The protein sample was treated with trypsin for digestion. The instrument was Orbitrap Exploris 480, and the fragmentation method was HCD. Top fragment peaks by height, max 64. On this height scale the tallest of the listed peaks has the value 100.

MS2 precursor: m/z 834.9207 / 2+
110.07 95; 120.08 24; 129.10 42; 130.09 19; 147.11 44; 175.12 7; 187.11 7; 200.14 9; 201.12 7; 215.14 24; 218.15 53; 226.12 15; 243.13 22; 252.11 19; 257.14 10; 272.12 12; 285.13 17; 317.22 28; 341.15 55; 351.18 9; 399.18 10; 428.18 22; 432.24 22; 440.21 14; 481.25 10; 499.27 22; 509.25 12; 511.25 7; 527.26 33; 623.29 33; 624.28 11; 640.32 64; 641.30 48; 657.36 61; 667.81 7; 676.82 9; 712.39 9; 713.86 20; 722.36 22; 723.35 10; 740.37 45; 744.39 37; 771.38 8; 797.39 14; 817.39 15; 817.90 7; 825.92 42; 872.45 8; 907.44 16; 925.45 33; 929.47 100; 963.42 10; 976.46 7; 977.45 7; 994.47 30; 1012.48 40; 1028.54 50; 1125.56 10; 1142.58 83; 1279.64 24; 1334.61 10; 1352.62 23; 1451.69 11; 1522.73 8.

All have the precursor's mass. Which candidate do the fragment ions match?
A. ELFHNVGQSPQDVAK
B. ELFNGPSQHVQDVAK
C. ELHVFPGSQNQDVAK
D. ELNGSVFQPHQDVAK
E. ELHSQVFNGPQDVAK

Answer: A, ELFHNVGQSPQDVAK.

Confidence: 99%
Ion assignments: 110.07 [imm. H] | 120.08 [imm. F] | 129.10 [y1-H2O+] | 130.09 [y1-NH3+] | 147.11 [y1+] | 200.14 [y2-H2O+] | 201.12 [y2-NH3+] | 215.14 [a2+] | 218.15 [y2+] | 226.12 [internal-PQ] | 243.13 [b2+] | 252.11 [internal-HN] | 257.14 [internal-FH-CO] | 285.13 [internal-FH] | 317.22 [y3+] | 341.15 [internal-PQD] | 351.18 [internal-HNV] | 399.18 [internal-FHN] | 428.18 [internal-SPQD] | 432.24 [y4+] | 440.21 [internal-PQDV] | 499.27 [a4+] | 509.25 [b4-H2O+] | 511.25 [internal-PQDVA] | 527.26 [b4+] | 623.29 [b5-H2O+] | 640.32 [y12++] | 641.30 [b5+] | 657.36 [y6+] | 667.81 [b12-H2O++] | 676.82 [b12++] | 713.86 [y13++] | 722.36 [b6-H2O+] | 723.35 [b6-NH3+] | 740.37 [b6+] | 744.39 [y7+] | 797.39 [b7+] | 825.92 [p-H2O++] | 872.45 [y8+] | 907.44 [b8-H2O+] | 925.45 [b8+] | 929.47 [y9+] | 994.47 [b9-H2O+] | 1012.48 [b9+] | 1028.54 [y10+] | 1125.56 [y11-NH3+] | 1142.58 [y11+] | 1279.64 [y12+] | 1334.61 [b12-H2O+] | 1352.62 [b12+] | 1451.69 [b13+] | 1522.73 [b14+]